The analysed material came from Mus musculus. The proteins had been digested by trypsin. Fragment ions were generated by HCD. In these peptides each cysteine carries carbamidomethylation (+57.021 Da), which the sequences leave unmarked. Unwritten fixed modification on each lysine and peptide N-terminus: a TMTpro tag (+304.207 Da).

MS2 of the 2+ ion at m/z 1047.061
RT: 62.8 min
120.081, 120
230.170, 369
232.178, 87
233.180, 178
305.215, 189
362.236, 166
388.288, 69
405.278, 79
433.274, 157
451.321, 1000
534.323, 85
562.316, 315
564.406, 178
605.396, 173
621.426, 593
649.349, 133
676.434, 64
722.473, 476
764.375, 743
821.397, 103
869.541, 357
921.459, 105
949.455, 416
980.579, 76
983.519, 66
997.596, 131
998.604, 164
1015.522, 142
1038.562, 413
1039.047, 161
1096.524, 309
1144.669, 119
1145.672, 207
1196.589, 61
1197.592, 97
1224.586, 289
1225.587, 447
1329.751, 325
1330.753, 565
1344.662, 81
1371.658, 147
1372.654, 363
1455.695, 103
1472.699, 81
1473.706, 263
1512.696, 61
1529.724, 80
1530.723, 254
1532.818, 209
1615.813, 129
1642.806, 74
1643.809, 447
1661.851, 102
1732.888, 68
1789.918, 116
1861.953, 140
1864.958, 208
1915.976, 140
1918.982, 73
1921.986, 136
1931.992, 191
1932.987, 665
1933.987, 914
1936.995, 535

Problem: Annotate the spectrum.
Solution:
- 451.321: y1
- 564.406: y2
- 621.426: y3
- 722.473: y4
- 869.541: y5
- 997.596: y6
- 1144.669: y7
- 1329.751: y9
- 362.236: b1
- 433.274: b2
- 562.316: b3
- 649.349: b4
- 764.375: b5
- 821.397: b6
- 949.455: b7
- 1096.524: b8
- 1224.586: b9
- 1371.658: b10
- 1472.699: b11
- 1529.724: b12
- 1642.806: b13
- 980.579: y6-17
- 1512.696: b12-17
- 405.278: a2
- 534.323: a3
- 921.459: a7
- 1196.589: a9
- 120.081: imm. F
- 305.215: whole tag
- 998.604: y6 isotope

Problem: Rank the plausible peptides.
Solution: GAESDGQFQFTGIK
Estimated confidence: 99%

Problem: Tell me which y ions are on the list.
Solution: y1, y2, y3, y4, y5, y6, y7 and y9.

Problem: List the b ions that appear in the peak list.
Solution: b1, b2, b3, b4, b5, b6, b7, b8, b9, b10, b11, b12 and b13.